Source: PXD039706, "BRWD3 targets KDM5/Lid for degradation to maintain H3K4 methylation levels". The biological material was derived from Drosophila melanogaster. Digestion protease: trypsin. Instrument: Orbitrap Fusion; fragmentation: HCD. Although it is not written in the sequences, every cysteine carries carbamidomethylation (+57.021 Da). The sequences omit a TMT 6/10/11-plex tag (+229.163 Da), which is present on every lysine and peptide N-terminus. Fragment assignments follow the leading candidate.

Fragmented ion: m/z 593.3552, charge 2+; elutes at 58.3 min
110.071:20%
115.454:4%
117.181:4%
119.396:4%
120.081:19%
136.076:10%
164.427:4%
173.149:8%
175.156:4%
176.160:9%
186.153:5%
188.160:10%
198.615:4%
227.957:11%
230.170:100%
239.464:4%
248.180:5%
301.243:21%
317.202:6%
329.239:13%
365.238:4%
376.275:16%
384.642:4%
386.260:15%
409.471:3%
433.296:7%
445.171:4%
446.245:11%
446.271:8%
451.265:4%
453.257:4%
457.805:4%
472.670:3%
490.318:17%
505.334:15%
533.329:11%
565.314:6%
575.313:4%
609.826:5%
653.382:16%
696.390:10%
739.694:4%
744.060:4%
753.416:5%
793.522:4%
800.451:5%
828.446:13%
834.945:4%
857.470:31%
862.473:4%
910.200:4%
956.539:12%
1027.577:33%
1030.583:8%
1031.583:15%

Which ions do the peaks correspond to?
376.275 [y1 +K], 433.296 [y2 +G], 490.318 [y3 +G], 653.382 [y4 +Y], 800.451 [y5 +F], 857.470 [y6 +G], 329.239 [b1 +V], 386.260 [b2 +G], 533.329 [b3 +F], 696.390 [b4 +Y], 753.416 [b5 +G], 301.243 [a1], 505.334 [a3], 120.081 [immonium F], 136.076 [immonium Y], 230.170 [whole tag]

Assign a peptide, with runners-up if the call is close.
1. VGFYGGK (99%)

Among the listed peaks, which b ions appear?
b1, b2, b3, b4 and b5.

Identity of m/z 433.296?
The identity of the m/z 433.296 peak is y2: the last 2 residues (GK), charge 1+.

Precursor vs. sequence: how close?
-0.1 ppm, based on a calculated m/z of 593.3552.

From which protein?
Elongator complex protein 2 (Elp2, Q7K4B3), residues 340 to 346; it is shared, with other genes numbering 1.